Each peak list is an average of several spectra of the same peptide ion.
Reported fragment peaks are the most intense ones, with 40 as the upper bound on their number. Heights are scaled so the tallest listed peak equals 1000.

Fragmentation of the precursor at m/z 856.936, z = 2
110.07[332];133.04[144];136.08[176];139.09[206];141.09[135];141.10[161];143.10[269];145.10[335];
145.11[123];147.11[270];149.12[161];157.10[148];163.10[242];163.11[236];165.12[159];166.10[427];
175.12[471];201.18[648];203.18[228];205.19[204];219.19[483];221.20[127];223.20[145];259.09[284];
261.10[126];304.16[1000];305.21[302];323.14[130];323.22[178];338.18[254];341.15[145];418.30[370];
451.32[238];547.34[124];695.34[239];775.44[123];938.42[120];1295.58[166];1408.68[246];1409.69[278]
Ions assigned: y2 = 304.16, y1 = 175.12, b1 = 418.30, whole tag = 305.21, b9 = 1409.69, y5 = 695.34, imm Y = 136.08, y10 = 1295.58, b2 = 547.34, b4 = 775.44, y7 = 938.42
Proposed peptide: (itraq8)-IELDQDYIDER 99%
PTMs: an iTRAQ 8-plex tag on the N-terminus
Calculated mass: 1711.8571 Da
Share of listed intensity explained: 33%
Protein: tRNA/tmRNA (uracil-C(5))-methyltransferase (trmA, P23003)
Residues: 161-171
Order not fixed by the main ion series: L3-D4, Q5-D6, Y7-D9

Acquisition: The sample is from Escherichia coli. For these spectra the fragmentation method was HCD.